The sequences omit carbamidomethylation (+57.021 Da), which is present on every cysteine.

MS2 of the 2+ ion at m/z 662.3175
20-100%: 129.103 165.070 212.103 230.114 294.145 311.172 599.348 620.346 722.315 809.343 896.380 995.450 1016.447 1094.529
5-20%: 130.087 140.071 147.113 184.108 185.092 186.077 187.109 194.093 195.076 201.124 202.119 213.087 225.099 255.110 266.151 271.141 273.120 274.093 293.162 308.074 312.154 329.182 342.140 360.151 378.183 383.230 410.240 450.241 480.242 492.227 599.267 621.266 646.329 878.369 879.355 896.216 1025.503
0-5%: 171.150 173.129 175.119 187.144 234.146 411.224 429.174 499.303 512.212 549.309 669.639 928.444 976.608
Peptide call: QTVVSSTENCAK
Conf.: 0.99
Modifications: only the fixed ones; Organism: Homo sapiens; Observed mass: 1322.620 Da
What each peak is: y8 at 896.38 | y9 at 995.45 | b2-H2O at 212.10 | b2 at 230.11 | y7 at 809.34 | y10 at 1094.53 | y1-H2O at 129.10 | b3-H2O at 311.17 | y6 at 722.32 | b3 at 329.18 | y3 at 378.18 | b4-H2O at 410.24 | y5 at 621.27 | y4 at 492.23 | b2-NH3 at 213.09 | y2-NH3 at 201.12 | a2 at 202.12 | y1 at 147.11 | y8-H2O at 878.37 | y8-NH3 at 879.36 | int VS at 187.11 | b3-NH3 at 312.15 | y1-NH3 at 130.09 | b4-NH3 at 411.22 | b9-H2O at 928.44

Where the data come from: The sample was prepared from Homo sapiens. Experimental condition: strain: HEK293T; material: cells; method: Q Exactive, data-dependent MS/MS. The protease used was trypsin. For these spectra the fragmentation method was HCD.